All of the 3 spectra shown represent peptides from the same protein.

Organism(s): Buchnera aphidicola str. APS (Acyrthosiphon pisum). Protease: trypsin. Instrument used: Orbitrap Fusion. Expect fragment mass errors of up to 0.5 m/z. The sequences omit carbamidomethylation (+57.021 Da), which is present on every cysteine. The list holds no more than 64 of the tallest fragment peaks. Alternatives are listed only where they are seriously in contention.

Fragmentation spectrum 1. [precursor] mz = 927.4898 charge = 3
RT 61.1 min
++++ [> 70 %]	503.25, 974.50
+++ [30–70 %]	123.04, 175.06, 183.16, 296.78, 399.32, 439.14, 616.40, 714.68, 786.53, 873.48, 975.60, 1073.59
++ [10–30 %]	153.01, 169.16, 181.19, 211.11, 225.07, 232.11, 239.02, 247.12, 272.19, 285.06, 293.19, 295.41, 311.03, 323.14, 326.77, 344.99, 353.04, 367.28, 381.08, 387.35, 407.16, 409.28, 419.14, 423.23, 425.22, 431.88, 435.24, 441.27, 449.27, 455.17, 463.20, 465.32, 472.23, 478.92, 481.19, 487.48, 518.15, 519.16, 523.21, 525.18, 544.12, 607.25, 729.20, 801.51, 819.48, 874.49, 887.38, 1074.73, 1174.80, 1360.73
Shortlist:
1. VGDYTVAIGNPYGLGETVTSGIISALGR: 99%
Marked peaks:
175.06: y1+
232.11: y2+
272.19: b3+
407.16: a4+
435.24: b4+
503.25: y5+
518.15: b5-H2O+
607.25: a6+
616.40: y6+
786.53: y8+
819.48: b8+
873.48: y9+
874.49: y9+ isotope
974.50: y10+
975.60: y10+ isotope
1073.59: y11+
1074.73: y11+ isotope
1360.73: y14+

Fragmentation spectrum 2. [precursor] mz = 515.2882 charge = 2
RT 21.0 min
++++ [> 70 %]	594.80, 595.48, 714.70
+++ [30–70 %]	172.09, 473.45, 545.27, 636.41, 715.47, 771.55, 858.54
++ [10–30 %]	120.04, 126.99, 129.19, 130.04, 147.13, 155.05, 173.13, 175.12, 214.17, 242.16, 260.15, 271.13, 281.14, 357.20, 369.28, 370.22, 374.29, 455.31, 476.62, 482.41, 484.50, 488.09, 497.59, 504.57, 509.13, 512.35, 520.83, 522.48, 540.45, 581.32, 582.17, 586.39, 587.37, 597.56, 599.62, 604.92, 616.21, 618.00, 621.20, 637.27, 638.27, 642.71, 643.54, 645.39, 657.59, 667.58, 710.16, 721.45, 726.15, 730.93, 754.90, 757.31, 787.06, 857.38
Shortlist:
1. GNSGGALVNLK: 99%
Marked peaks:
129.19: y1-H2O+
147.13: y1+
155.05: b2-NH3+
172.09: b2+
242.16: b3-NH3+
260.15: y2+
374.29: y3+
455.31: y4-H2O+
473.45: y4+
586.39: y5+
587.37: y5+ isotope
657.59: y6+
714.70: y7+
771.55: y8+
858.54: y9+

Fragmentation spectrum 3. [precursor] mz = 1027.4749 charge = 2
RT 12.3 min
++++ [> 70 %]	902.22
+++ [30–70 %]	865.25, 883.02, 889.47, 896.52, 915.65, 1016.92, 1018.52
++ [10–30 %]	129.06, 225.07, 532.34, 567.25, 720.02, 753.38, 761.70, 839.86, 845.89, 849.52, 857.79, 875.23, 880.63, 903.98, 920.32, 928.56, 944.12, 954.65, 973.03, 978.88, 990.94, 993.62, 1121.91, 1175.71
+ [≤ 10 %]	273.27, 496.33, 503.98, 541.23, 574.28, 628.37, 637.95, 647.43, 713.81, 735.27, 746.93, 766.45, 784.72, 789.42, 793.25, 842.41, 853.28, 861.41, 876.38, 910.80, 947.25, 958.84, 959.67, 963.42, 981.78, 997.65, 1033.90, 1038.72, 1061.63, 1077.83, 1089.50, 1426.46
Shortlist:
1. HSPFCHINPDSDDKKEK: 99%
Marked peaks:
129.06: y1-H2O+
225.07: b2+
532.34: y4+
647.43: y5+
713.81: y12++
766.45: b6+
793.25: y13++
849.52: y7+
861.41: b7-H2O+
915.65: y15++
954.65: b16++
958.84: y16++
993.62: b8+
1018.52: precursor-H2O++
1061.63: y9+
1175.71: y10+

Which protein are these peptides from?
Probable serine protease do-like (degP, P57322).

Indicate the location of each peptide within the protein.
HSPFCHINPDSDDKKEK (95-111), VGDYTVAIGNPYGLGETVTSGIISALGR (188-215), GNSGGALVNLK (236-246).

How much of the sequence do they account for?
The sequence coverage is 56 of 478 residues, equal to 12%.